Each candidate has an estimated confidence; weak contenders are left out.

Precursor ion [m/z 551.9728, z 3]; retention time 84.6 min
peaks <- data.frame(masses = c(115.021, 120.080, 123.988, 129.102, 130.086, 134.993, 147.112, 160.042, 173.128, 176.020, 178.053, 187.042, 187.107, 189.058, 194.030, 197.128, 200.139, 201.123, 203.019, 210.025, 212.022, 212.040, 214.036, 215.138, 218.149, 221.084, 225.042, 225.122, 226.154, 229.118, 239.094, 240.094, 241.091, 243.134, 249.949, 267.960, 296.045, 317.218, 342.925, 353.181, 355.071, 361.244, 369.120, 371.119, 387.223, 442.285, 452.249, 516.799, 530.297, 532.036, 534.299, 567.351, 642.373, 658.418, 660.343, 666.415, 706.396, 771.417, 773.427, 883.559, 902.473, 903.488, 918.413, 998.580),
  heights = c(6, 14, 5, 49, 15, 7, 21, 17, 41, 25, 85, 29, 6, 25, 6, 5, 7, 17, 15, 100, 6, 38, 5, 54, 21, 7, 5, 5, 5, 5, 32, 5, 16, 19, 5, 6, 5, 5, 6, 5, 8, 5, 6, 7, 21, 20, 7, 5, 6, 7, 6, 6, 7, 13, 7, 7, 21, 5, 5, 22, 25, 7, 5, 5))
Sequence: LEEGNLDPKEVIVAK - 99%
Modifications: none | Molecular formula: C73H124N18O25 | Theoretical neutral mass: 1652.8985 Da | Intensity explained: 32% | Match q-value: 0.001 | Observed mass: 1652.897 Da
Matched peaks: 129.102 = y1-H2O; 130.086 = y1-NH3; 147.112 = y1; 200.139 = y2-H2O; 201.123 = y2-NH3; 215.138 = a2; 218.149 = y2; 225.122 = b2-H2O; 243.134 = b2; 317.218 = y3; 442.285 = y8(2+); 567.351 = internal PKEVI; 658.418 = y6; 660.343 = b12-H2O(2+); 666.415 = internal PKEVIV; 706.396 = y13(2+); 883.559 = y8; 998.580 = y9

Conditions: This sample is of Arabidopsis thaliana origin. Sample conditions: strain: Col-0; material: flower buds. Proteins were cut into peptides with trypsin. Acquired on Q Exactive.